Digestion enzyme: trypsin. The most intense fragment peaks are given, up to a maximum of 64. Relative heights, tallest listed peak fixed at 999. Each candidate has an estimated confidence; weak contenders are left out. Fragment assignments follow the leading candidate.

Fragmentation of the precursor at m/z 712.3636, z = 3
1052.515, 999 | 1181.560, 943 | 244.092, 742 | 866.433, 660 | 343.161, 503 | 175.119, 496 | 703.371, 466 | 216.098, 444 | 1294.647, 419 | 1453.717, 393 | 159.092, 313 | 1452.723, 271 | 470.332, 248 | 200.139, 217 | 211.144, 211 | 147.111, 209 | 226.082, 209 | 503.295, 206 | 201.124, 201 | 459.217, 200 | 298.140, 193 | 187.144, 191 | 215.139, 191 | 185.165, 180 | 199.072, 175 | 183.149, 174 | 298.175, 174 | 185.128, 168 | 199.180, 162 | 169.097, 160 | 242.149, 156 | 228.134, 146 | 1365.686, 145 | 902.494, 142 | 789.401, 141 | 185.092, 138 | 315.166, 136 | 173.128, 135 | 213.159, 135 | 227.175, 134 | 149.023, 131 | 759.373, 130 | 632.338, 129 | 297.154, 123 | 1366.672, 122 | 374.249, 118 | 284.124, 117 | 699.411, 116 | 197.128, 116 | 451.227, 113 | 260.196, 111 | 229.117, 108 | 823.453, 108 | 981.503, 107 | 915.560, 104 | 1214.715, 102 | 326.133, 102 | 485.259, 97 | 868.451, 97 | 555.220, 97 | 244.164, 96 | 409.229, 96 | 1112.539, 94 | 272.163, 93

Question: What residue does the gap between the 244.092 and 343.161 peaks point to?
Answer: gap=99.069; residue=valine (V); residue mass=99.068

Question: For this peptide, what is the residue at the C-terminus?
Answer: It is arginine (R).

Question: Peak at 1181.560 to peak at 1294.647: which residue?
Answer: Peak-to-peak difference 113.087; matches leucine or isoleucine (L/I), residue mass 113.084.

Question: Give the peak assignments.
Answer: 159.092 -> imm W, 175.119 -> y1, 185.128 -> internal LA, 185.165 -> internal VL-CO, 200.139 -> internal AK, 201.124 -> internal EV-CO, 213.159 -> internal VL, 216.098 -> a2, 226.082 -> b2-H2O, 228.134 -> internal AGV, 229.117 -> internal EV, 242.149 -> internal LAG, 244.092 -> b2, 315.166 -> a3, 326.133 -> b3-NH3, 343.161 -> b3, 374.249 -> y3, 503.295 -> y4, 632.338 -> y5, 703.371 -> y6, 866.433 -> y7, 1052.515 -> y8, 1181.560 -> y9, 1294.647 -> y10, 1365.686 -> y11, 1452.723 -> y12, 1453.717 -> y12 M+1

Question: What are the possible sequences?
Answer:
1. NEVLAGVSALEWYAEEAKR 99%

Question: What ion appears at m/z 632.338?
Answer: The peak at m/z 632.338 comes from y5, that is, the last 5 residues (EEAKR), charge 1+.

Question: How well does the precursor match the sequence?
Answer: The calculated m/z comes out at 712.3638, for an error of -0.2 ppm.

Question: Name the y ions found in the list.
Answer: y1, y3, y4, y5, y6, y7, y8, y9, y10, y11 and y12.

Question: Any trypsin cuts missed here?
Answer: The number of missed sites is 1: after K18.